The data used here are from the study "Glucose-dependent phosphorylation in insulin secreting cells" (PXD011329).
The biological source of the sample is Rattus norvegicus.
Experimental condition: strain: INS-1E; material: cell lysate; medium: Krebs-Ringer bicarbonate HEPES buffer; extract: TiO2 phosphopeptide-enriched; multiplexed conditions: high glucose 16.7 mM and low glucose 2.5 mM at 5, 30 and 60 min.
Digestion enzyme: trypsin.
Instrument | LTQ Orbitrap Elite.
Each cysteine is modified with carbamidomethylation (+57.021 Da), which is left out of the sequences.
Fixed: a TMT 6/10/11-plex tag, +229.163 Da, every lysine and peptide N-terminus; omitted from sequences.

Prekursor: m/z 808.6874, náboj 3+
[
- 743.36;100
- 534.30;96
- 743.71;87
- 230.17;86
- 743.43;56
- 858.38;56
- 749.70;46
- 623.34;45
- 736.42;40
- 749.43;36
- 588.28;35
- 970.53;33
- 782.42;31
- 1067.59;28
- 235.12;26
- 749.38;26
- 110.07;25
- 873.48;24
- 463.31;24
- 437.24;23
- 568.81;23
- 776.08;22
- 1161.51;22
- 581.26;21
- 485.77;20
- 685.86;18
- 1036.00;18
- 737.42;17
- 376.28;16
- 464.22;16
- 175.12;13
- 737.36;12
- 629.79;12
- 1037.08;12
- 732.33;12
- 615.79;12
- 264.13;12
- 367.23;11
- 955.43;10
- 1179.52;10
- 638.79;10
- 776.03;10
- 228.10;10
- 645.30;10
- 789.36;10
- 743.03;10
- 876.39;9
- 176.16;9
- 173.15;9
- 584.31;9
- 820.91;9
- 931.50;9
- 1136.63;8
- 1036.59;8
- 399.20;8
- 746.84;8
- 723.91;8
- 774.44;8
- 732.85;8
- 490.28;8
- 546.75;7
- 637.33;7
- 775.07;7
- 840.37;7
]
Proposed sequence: GGEDGSGS[+79.9663]PHS[+79.9663]PPHLCSK
Confidence in the match: 99%
Other candidates: none
Modified residues: phosphorylation on S8 and phosphorylation on S11; Molecular formula: C89[13C]8H154N26[15N]2O38P2S; Monoisotopic mass: 2423.0384 Da; Precursor mass error: +0.8 ppm; Cleavages seen: 11 of 17; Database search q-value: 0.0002; Precursor neutral mass: 2423.040 Da; Residues the ladder does not order: G1-D4, S8-S11
Assignments: 110.07 -> H immonium, 230.17 -> whole tag, 235.12 -> internal PH, 376.28 -> y1, 437.24 -> y5^2, 463.31 -> y2, 485.77 -> y6^2, 534.30 -> y7^2, 546.75 -> b10-H3PO4^2, 568.81 -> y8-H3PO4^2, 588.28 -> b4, 623.34 -> y3, 637.33 -> y9-H3PO4^2, 645.30 -> b5, 685.86 -> y10-H3PO4^2, 732.33 -> b6, 736.42 -> y4, 776.03 -> prec-H3PO4^3, 789.36 -> b7, 858.38 -> b8-H3PO4, 873.48 -> y5, 955.43 -> b9-H3PO4, 970.53 -> y6, 1067.59 -> y7